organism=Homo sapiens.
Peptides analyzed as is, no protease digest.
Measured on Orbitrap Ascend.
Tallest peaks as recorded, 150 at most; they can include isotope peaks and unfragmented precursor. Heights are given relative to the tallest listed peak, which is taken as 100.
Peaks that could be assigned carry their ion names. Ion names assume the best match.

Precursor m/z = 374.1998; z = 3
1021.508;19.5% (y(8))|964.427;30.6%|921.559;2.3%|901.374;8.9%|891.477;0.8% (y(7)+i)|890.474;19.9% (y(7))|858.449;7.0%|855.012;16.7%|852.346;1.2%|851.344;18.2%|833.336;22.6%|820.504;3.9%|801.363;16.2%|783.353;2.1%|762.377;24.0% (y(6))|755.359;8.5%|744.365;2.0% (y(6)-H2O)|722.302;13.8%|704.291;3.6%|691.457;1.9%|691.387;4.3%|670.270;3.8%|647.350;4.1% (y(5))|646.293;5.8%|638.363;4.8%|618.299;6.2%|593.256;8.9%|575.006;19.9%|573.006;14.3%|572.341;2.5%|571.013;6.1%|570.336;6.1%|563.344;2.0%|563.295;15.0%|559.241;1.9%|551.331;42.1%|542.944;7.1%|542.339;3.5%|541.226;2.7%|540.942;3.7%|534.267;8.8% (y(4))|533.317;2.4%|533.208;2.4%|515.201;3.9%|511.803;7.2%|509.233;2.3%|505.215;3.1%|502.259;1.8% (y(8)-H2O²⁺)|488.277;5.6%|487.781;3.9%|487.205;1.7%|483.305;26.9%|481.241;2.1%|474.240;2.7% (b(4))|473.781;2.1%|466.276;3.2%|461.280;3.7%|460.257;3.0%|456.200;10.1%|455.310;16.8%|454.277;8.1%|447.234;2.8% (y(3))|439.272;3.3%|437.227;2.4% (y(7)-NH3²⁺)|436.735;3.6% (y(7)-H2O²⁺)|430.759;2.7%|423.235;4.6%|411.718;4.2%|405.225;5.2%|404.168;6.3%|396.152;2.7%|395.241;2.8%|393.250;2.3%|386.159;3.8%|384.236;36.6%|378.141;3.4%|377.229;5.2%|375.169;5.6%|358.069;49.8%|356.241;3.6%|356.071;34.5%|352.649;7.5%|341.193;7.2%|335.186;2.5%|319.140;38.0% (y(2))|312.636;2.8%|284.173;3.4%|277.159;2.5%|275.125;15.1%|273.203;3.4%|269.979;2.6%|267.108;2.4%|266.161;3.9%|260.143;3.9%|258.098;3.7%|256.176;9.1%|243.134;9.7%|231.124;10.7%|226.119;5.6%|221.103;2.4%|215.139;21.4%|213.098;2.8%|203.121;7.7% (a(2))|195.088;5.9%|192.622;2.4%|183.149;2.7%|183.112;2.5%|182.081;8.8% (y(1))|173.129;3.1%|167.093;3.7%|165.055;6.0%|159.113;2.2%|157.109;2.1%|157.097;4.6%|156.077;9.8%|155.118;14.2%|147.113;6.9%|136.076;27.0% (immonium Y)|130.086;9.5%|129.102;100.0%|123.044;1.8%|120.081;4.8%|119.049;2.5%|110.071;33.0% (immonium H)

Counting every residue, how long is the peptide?
Peptide length = 9 residues.

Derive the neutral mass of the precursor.
1119.578 Da; that is (m/z − 1.00728) times 3.

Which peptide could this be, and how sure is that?
VMKDISKHY, probability 99%
Apparently also in the isolation window: GVLEEHHHY/3 at m/z 374.18, with 157.10 [b(2)] | 456.20 [y(3)] | 593.26 [y(4)] | 722.30 [y(5)] | 851.34 [y(6)] | 964.43 [y(7)]